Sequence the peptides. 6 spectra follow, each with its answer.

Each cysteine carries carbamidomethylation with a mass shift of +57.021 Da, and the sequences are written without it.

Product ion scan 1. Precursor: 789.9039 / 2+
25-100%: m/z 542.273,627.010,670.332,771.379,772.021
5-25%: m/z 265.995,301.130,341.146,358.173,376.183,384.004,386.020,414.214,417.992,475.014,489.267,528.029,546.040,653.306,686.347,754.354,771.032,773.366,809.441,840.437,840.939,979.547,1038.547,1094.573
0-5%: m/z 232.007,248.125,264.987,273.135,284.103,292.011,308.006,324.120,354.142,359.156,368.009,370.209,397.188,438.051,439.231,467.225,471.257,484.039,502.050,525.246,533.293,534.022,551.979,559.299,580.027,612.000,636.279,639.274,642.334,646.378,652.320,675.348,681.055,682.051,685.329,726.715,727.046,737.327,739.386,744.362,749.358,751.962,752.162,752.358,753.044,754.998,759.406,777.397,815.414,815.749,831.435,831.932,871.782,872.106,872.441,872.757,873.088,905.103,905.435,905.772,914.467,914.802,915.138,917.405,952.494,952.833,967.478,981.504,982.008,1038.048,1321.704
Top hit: EQNIDGIYLGTIDK (90%)
Elemental formula: C69H111N17O25; Error: -0.3 ppm; Observed mass: 1577.793 Da
Assigned peaks: 354.142 b3-H2O, 467.225 b4-H2O, 533.293 y5, 639.274 b6-H2O, 646.378 y6, 752.358 b7-H2O, 809.441 y7, 979.547 y9, 1094.573 y10, 1321.704 y12

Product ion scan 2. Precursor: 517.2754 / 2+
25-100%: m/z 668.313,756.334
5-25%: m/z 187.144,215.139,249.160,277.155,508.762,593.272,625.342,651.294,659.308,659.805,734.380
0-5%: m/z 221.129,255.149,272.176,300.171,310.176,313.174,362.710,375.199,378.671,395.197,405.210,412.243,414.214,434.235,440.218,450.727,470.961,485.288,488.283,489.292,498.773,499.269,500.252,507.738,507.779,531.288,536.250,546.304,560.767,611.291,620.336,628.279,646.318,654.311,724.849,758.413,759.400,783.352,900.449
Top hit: WLNVSSTAR (90%)
Elemental formula: C45H72N14O14; Error: +1.0 ppm; Observed mass: 1032.536 Da
Assigned peaks: 272.176 a2, 300.171 b2, 414.214 b3, 434.235 y4, 508.762 precursor-NH3^2+, 620.336 y6, 734.380 y7

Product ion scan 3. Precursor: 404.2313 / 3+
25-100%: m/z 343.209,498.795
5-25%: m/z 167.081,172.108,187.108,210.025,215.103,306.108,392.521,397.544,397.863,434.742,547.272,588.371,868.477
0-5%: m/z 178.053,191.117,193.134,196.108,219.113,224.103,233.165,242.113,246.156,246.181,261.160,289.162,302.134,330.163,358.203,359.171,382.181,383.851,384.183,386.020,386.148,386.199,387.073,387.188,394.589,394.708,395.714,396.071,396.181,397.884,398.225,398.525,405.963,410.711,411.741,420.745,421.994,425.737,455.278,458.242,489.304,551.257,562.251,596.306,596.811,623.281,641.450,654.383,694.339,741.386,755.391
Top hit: DVSDKPLIPAR (98%)
Elemental formula: C53H91N15O17; Error: +0.3 ppm; Observed mass: 1209.672 Da
Assigned peaks: 172.108 y3^2+, 187.108 a2, 215.103 b2, 246.156 y2, 302.134 b3, 343.209 y3, 398.225 precursor-H2O^3+, 425.737 b8-H2O^2+, 434.742 b8^2+, 455.278 y8^2+, 498.795 y9^2+, 755.391 b7, 868.477 b8

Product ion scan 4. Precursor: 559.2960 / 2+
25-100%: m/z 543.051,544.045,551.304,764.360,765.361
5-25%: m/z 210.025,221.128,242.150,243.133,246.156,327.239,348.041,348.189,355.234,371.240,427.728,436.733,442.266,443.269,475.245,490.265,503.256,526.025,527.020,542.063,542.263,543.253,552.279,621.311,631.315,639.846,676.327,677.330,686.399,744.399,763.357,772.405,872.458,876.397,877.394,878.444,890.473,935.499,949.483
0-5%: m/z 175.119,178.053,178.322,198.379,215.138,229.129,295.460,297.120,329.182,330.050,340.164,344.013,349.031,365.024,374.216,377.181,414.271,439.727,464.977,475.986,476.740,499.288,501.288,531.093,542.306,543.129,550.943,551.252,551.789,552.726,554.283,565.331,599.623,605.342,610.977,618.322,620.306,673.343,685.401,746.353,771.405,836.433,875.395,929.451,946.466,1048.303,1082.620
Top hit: GLAISGGDVGGSK (90%)
Elemental formula: C46H80N14O18; Error: -0.0 ppm; Observed mass: 1116.577 Da
Assigned peaks: 242.150 b3, 327.239 a4, 348.189 y4, 355.234 b4, 414.271 a5, 442.266 b5, 499.288 b6, 676.327 y8, 763.357 y9

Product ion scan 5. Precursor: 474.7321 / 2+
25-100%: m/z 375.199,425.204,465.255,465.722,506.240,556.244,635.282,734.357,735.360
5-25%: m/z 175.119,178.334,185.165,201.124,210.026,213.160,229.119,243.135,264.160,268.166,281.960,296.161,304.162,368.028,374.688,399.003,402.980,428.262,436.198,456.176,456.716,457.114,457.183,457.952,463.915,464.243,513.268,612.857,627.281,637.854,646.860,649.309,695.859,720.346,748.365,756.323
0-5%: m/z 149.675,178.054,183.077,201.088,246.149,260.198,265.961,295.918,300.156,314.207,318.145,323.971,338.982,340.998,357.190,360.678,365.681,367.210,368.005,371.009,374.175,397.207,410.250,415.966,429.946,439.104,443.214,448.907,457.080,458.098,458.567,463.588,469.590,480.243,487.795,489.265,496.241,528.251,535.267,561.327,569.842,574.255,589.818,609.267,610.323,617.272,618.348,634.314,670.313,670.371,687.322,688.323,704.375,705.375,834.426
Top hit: DIANVTCR (90%)
Elemental formula: C37H65N13O14S; Error: +0.2 ppm; Observed mass: 947.450 Da
Assigned peaks: 175.119 y1, 201.124 a2, 229.119 b2, 300.156 b3, 360.678 y6^2+, 436.198 y3, 496.241 b5-NH3, 513.268 b5, 535.267 y4, 649.309 y5, 720.346 y6

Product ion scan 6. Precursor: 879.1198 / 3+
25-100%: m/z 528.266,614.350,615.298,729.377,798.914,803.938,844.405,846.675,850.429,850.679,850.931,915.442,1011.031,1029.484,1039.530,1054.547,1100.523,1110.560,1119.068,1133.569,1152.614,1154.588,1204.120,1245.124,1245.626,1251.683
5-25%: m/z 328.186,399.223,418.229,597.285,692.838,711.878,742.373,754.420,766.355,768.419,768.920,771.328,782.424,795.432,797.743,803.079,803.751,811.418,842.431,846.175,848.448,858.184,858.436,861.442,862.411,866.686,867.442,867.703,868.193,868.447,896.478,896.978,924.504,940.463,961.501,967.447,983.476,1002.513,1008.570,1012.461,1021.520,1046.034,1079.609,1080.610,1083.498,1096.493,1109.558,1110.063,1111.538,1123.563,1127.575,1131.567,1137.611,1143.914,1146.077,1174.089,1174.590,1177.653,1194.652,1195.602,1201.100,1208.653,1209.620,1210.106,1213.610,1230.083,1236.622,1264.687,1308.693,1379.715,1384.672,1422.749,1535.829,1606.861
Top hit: DIVAESPDLVIVGGGIANADDPVEAAK (99%)
Elemental formula: C114H187N29O42; Error: -0.5 ppm; Observed mass: 2634.338 Da
Assigned peaks: 328.186 b3, 399.223 b4, 418.229 y4, 528.266 b5, 597.285 b6-H2O, 614.350 y6, 615.298 b6, 692.838 y15^2+, 729.377 y7, 742.373 y16^2+, 798.914 y17^2+, 803.079 y25^3+, 844.405 y8, 848.448 y18^2+, 896.478 y19-NH3^2+, 896.978 y19-NH3^2+ isotope, 915.442 y9, 940.463 b9, 1002.513 y21-NH3^2+, 1011.031 y21^2+, 1012.461 y10-NH3, 1021.520 b10-H2O, 1029.484 y10, 1039.530 b10, 1046.034 y22-NH3^2+, 1054.547 y22^2+, 1083.498 y11-NH3, 1100.523 y11, 1110.063 y23-H2O^2+, 1110.560 y23-NH3^2+, 1119.068 y23^2+, 1146.077 y24-NH3^2+, 1152.614 b11, 1154.588 y24^2+, 1195.602 y12-H2O, 1204.120 y25^2+, 1213.610 y12, 1251.683 b12, 1308.693 b13, 1384.672 y15, 1422.749 b15, 1535.829 b16, 1606.861 b17

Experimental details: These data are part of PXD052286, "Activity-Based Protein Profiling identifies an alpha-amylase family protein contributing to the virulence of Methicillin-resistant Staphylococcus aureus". The specimen is from Staphylococcus aureus. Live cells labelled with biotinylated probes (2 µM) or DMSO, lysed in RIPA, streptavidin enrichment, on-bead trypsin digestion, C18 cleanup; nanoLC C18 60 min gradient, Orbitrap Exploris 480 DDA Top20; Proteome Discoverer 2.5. Recorded for this sample: strain: USA300 JE2; material: cells; medium: tryptic soy agar with 100 mM MgCl2; time: 24 h growth; extract: streptavidin enrichment of probe-labelled proteins. Proteins were digested with trypsin. Spectra were acquired by CID fragmentation.